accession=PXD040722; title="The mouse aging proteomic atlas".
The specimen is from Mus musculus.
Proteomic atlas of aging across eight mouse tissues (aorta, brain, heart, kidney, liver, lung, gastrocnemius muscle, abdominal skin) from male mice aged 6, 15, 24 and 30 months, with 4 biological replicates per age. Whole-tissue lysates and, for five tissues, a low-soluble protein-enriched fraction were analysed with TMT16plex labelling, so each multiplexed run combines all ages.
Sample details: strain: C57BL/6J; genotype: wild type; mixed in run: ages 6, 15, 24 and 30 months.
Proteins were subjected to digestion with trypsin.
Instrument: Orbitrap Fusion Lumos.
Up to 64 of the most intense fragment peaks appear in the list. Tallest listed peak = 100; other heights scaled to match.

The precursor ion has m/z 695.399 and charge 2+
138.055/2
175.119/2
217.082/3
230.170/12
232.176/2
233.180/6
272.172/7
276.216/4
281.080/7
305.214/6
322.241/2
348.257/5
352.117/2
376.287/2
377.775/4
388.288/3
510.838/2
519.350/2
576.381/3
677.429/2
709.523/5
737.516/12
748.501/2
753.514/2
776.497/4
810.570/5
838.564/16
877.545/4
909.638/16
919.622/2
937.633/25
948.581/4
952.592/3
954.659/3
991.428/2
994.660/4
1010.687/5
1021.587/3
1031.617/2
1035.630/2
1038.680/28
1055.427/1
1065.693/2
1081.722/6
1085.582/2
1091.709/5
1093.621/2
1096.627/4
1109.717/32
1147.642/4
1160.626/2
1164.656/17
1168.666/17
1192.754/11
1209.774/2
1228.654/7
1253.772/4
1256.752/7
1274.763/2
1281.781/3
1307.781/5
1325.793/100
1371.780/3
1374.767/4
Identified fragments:
- 281.080: y2
- 352.117: y3
- 737.516: b1
- 838.564: b2
- 937.633: b3
- 1038.680: b4
- 1109.717: b5
- 1256.752: b6
- 217.082: y2-CH4SO
- 919.622: b3-H2O
- 510.838: b4-H2O 2+
- 1091.709: b5-H2O
- 1192.754: b6-CH4SO
- 709.523: a1
- 810.570: a2
- 909.638: a3
- 1010.687: a4
- 1081.722: a5
- 305.214: intact tag
Shortlist:
* [TMTpro]-K[TMTpro]TVTAM[Oxidation]D (99%)
Molecular formula: C47[13C]14H106N10[15N]4O19S
Theoretical neutral mass: 1388.7830 Da
Intensity explained: 42%
Backbone bonds with an ion: 6 of 6
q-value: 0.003
Observed mass: 1388.783 Da
Termini: one end was not made by the enzyme